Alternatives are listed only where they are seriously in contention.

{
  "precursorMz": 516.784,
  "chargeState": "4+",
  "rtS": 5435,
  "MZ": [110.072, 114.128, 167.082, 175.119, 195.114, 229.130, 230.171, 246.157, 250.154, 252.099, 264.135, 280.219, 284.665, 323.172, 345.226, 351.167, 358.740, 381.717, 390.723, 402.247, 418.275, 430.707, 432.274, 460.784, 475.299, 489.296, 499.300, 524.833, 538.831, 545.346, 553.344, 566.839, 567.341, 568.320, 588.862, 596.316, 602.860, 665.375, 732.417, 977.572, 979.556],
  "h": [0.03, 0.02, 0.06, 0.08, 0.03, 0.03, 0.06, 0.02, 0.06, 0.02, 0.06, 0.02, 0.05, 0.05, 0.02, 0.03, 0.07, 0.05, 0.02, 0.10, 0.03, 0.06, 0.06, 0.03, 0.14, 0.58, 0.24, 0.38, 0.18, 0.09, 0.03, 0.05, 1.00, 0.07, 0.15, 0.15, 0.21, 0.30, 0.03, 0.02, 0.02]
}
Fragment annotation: y1 (175.119); y2 (246.157); y3 (345.226); y4 (402.247); y5 (499.300); y5^2 (250.154); y8^2 (430.707); b2^2 (358.740); b3^2 (432.274); b4^2 (460.784); b5^2 (489.296); b6^2 (538.831); b7^2 (567.341); b8^2 (602.860); y2-NH3 (229.130); y6-H3PO4 (568.320); y6-H3PO4^2 (284.665); y7-H3PO4 (665.375); y8-H3PO4^2 (381.717); int(PP) (195.114); int(GAPP) (323.172); cleaved tag (230.171)
Candidate sequences:
* [+229.1629]-K[+229.1629]EFGGVGAPPS[+79.9663]PGVAR [99%]
Cleavages seen: 12 of 15
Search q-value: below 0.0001
Organism: Mus musculus
Residues whose order the peaks leave open: K1-E2, P9-S11

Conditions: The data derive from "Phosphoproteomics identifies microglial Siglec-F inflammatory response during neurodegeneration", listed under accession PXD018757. The sample analysed here came from Mus musculus. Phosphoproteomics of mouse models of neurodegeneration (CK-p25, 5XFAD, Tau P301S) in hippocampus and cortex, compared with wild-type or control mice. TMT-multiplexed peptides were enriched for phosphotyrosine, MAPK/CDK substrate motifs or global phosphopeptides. The sample: method: TMT labelled, phosphopeptide enrichment, LC-MS/MS. Proteins were proteolysed with trypsin. Acquired with HCD fragmentation.